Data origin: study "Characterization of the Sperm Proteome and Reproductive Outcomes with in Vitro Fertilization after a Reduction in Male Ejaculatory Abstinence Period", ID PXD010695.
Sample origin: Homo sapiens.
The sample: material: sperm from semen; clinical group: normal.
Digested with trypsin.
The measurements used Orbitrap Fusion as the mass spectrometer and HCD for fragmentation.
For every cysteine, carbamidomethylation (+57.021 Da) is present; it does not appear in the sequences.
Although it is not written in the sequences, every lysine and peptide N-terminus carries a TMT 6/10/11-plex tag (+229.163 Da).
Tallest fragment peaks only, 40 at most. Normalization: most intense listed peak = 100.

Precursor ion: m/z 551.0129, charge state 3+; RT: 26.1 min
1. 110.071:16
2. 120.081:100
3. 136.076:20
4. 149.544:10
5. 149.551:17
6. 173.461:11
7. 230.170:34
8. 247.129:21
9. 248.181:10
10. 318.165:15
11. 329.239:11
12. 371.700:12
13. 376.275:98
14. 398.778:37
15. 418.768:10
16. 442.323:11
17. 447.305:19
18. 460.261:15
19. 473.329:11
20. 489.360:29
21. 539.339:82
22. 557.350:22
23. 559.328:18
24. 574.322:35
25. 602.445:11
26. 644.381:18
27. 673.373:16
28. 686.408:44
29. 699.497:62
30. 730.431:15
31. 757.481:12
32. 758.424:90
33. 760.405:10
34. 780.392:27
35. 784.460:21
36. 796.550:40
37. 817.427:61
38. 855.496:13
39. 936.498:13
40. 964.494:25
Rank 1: VLN(deam)SNPPPIIK
Assignment confidence: 99%
PTMs: deamidation on N3; Molecular formula: C71[13C]8H133N15[15N]2O20; Error: +2.8 ppm; Bond coverage: 10 of 10; Protein match: Nucleoporin NDC1 (NDC1, Q9BTX1); Protein positions: 318-328; Taxon: Homo sapiens; Measured neutral mass: 1650.017 Da; Residues whose order the peaks leave open: none
Assigned peaks: intact tag 230.170, b1 329.239, y1 376.275, y5^2+ 398.778, b2 442.323, y6^2+ 447.305, y2 489.360, b3-H2O 539.339, b3 557.350, y3 602.445, b4 644.381, y4 699.497, a5 730.431, b5 758.424, y5 796.550